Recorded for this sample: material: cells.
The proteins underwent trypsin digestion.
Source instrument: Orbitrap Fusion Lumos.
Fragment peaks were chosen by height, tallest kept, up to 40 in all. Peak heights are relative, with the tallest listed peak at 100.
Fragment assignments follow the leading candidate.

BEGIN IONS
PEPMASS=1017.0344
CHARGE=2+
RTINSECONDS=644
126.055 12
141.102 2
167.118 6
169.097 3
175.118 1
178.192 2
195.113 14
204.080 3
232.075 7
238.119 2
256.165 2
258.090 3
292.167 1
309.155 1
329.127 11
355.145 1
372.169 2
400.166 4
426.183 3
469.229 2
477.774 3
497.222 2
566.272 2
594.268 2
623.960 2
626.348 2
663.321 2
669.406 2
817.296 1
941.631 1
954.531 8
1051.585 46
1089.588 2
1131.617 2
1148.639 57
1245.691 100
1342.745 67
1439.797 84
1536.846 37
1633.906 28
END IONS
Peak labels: {"175.118": "y1 +R", "669.406": "y7", "954.531": "y10 +PTS", "477.774": "y10++", "1051.585": "y11 +P", "1148.639": "y12 +P", "1245.691": "y13 +P", "1342.745": "y14 +P", "1439.797": "y15 +P", "1536.846": "y16 +P", "1633.906": "y17 +P", "232.075": "b2 +C(cam)A", "329.127": "b3 +P", "400.166": "b4 +A", "497.222": "b5 +P", "594.268": "b6 +P", "1131.617": "y12-NH3", "204.080": "a2", "372.169": "a4", "566.272": "a6", "141.102": "AP-CO internal", "167.118": "PP-CO internal", "169.097": "AP internal", "195.113": "PP internal", "292.167": "PPP internal"}
Assignment: C(cam)APAPPPPPPPPTSGPIGGLR
Confidence: very strong, 99%
Elemental formula: C92H145N25O25S | Calculated monoisotopic mass: 2032.0564 Da | Explained intensity: 93% | Bonds covered: 12 of 20